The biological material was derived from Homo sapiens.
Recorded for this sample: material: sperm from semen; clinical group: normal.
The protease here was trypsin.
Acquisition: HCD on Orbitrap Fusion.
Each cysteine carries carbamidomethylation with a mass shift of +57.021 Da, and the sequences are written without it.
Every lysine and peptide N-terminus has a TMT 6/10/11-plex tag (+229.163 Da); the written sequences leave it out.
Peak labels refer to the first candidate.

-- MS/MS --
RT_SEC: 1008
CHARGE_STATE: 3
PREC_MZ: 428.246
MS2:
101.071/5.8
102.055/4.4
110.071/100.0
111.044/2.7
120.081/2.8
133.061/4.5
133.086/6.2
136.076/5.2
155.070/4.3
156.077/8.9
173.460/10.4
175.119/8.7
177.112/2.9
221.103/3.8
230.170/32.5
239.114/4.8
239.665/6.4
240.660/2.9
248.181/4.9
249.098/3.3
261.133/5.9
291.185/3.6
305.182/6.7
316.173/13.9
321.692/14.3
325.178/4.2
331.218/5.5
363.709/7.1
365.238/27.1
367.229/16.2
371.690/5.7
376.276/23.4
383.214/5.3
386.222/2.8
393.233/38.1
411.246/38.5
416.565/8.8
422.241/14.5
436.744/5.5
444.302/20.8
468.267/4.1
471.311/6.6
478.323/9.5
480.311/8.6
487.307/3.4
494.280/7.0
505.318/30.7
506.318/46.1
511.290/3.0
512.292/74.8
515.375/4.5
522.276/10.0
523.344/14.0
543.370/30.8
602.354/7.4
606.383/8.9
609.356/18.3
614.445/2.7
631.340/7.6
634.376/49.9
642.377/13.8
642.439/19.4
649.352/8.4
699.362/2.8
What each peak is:
- imm Q, 101.071
- imm H, 110.071
- imm Y, 136.076
- y(1), 175.119
- intact tag, 230.170
- b(3)^2, 316.173
- a(1), 365.238
- b(4)-NH3^2, 371.690
- b(1), 393.233
- y(3), 411.246
- precursor-H2O^3, 422.241
- b(5)^2, 436.744
- y(4)-H2O, 506.318
- b(3), 631.340
Suggested sequence: YHTQIHVR [65%]
Measured neutral mass: 1281.716 Da